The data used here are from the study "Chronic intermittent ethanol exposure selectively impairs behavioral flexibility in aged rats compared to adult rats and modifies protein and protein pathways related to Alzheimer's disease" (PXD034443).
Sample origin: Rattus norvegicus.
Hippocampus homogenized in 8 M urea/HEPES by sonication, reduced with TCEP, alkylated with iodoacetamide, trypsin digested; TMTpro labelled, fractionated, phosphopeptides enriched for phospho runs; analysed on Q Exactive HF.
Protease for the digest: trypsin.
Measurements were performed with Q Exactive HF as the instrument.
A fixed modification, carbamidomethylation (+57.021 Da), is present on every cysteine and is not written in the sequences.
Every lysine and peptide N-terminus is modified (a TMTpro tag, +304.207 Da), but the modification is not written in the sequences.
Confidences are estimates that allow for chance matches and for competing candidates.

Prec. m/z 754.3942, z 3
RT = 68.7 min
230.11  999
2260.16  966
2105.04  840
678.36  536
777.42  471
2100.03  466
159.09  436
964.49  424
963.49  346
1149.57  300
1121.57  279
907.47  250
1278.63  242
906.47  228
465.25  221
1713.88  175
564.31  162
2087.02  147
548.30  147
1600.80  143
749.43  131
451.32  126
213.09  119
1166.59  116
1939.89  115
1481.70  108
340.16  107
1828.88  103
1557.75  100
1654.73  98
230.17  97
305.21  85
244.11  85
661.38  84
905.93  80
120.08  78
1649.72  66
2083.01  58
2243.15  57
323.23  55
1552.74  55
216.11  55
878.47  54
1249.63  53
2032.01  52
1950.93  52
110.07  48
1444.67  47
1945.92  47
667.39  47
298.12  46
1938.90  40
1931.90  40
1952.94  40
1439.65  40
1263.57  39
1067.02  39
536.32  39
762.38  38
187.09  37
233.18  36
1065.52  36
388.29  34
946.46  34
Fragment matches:
451.32,y1
667.39,y3
1600.80,y12
1713.88,y13
548.30,b2
661.38,b3
1481.70,b11
305.21,cleaved tag
Candidate: QDLPNAMNAAEITDK with a sodium ion in place of a proton (+21.982 Da) (unlocalised)
Confidence: speculative
Lower-ranked matches: -
Precursor neutral mass: 2260.161 Da